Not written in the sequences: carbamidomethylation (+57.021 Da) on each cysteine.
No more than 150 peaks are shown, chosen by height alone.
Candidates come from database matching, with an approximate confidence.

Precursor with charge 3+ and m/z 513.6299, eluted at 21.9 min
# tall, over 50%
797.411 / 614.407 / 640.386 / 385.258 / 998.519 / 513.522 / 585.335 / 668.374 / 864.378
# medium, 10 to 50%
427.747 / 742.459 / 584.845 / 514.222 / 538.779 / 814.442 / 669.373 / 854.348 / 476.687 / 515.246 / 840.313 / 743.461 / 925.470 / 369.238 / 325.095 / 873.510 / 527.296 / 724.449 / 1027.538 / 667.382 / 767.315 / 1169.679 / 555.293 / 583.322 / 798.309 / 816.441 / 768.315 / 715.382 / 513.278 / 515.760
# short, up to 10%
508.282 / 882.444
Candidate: VDRPSLEQTKPIR (confident, 99%)
Elemental formula: C66H115N21O21 | Theoretical neutral mass: 1537.8576 Da | Precursor error: +6.6 ppm | Share of listed intensity explained: 42% | Cleavages seen: 6 of 12 | Order not shown by the fragments: V1-R3, P4-S5, T9-K10, P11-R13
Labelled peaks: 797.411 = b7, 614.407 = y5, 385.258 = y3, 668.374 = b6, 427.747 = y7-NH3++, 742.459 = y6, 584.845 = y10++, 669.373 = b6 13C, 743.461 = y6 13C, 925.470 = b8, 527.296 = y9-H2O++, 724.449 = y6-H2O, 555.293 = b5

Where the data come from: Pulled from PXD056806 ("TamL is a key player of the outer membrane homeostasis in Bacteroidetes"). Sample: Flavobacterium johnsoniae. The sample: medium: CYE medium. enzyme=trypsin. Source instrument: timsTOF Pro.